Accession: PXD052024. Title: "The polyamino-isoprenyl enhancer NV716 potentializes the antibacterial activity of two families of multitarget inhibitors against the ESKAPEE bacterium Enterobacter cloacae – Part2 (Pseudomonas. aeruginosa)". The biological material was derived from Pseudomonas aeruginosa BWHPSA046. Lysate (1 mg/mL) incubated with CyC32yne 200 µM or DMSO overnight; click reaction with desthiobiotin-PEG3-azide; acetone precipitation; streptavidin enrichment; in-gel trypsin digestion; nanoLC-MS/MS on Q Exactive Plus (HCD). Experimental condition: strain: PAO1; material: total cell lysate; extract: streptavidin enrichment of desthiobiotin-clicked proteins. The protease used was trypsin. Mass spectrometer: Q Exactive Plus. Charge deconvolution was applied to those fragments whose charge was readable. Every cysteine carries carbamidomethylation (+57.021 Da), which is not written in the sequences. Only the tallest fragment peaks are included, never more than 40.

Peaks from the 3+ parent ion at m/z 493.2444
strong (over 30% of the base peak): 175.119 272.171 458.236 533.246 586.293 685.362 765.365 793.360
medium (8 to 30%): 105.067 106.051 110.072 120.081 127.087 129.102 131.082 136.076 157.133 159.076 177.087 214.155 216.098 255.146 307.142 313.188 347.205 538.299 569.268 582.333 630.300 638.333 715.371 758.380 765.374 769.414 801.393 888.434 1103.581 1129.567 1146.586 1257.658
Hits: {"FRDNPYVQGEPR": 0.99}
Modified residues: none
Chemical formula: C65H96N20O20
Monoisotopic mass: 1476.7110 Da
Share of listed intensity explained: 58%
Cleavages seen: 7 of 11
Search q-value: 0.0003
What each peak is: imm. F at 120.081; imm. Y at 136.076; y1 at 175.119; y2-NH3 at 255.146; y2 at 272.171; b5-NH3 2+ at 307.142; y4 at 458.236; b4 at 533.246; y5-NH3 at 569.268; y5 at 586.293; b5 at 630.300; y6 at 685.362; a6 at 765.365; b6 at 793.360